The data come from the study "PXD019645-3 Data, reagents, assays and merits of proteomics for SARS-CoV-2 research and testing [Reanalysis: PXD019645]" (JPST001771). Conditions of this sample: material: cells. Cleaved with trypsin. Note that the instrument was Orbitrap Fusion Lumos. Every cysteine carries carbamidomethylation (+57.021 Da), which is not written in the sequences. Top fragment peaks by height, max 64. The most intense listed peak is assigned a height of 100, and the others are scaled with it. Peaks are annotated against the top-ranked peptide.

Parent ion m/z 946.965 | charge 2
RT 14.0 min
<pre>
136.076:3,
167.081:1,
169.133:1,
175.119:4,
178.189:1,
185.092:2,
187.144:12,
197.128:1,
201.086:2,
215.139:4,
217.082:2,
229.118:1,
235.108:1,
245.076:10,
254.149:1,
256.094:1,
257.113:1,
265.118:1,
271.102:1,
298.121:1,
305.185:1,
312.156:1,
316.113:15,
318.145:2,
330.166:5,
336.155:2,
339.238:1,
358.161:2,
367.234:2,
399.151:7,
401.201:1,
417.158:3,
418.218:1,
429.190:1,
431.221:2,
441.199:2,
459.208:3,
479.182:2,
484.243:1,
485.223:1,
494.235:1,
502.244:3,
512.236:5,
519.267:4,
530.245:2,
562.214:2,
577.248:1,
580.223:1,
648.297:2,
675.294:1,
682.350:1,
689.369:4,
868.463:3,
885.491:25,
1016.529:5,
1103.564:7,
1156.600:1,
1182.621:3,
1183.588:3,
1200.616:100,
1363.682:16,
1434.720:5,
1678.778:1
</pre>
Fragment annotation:
175.119,y1
418.218,y3
519.267,y4
689.369,y6
885.491,y8
1016.529,y9
1103.564,y10
1200.616,y11
1363.682,y12
682.350,y12²⁺
1434.720,y13
1678.778,y15
215.139,b2
330.166,b3
459.208,b4
530.245,b5
502.244,y4-NH3
868.463,y8-NH3
1182.621,y11-H2O
1183.588,y11-NH3
197.128,b2-H2O
312.156,b3-H2O
441.199,b4-H2O
512.236,b5-H2O
675.294,b6-H2O
187.144,a2
167.081,int PS-H2O
185.092,int PS
201.086,int EA
217.082,int DE-CO
229.118,int ID
235.108,int AY
245.076,int DE
254.149,int PVG
316.113,int DEA
358.161,int IDE
367.234,int PVGI
136.076,imm(Y)
Possible sequences:
1) TIDEAYPSMPVGITGWR (almost certain)
Mods: none
Theoretical neutral mass: 1891.9138 Da
Bonds covered: 12 of 16
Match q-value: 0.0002
Observed mass: 1891.915 Da